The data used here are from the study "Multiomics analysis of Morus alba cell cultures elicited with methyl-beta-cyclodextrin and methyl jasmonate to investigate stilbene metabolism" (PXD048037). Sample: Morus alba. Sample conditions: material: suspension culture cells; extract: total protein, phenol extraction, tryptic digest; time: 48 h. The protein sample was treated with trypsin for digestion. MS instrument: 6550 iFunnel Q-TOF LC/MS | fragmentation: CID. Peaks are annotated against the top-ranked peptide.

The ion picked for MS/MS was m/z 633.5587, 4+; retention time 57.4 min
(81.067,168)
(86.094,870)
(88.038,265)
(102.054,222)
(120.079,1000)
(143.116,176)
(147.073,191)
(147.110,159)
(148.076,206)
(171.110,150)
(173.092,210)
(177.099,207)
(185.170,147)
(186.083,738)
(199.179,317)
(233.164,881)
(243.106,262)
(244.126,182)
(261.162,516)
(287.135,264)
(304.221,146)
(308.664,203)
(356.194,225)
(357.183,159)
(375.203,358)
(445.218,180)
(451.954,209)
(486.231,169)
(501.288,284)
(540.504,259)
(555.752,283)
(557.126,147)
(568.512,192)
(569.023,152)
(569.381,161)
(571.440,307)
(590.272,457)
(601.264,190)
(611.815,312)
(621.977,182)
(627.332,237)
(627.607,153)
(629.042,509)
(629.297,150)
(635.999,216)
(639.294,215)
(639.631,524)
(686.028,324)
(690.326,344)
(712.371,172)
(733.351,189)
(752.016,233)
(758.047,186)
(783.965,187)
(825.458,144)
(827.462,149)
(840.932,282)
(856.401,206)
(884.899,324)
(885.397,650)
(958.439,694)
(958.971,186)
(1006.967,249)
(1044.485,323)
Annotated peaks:
ion	m/z
imm(F)	120.08
a2	233.16
imm(L/I)	86.09
y17^2	958.44
y16^2 iso1	885.40
b2	261.16
y16^3	590.27
b3	375.20
y16^2	884.90
LNAG internal	356.19
imm(E)	102.05
y17^3	639.29
y15^2	856.40
y6	712.37
b5-NH3	486.23
precursor-NH3^4	629.30
y7	825.46
First choice: FLNAGIFGNGTESC[+57.0215]HTLPHTTTR
Confidence in the match: 0.90
Not ruled out: none in contention
Modifications: carbamidomethylation on C14; Chemical formula: C109H167N33O35S; Mass error: +1.3 ppm; Bonds covered: 7 of 22; Neutral mass: 2530.206 Da; Residues the ladder does not order: F1-L2, A4-I6, N9-T16, P18-R23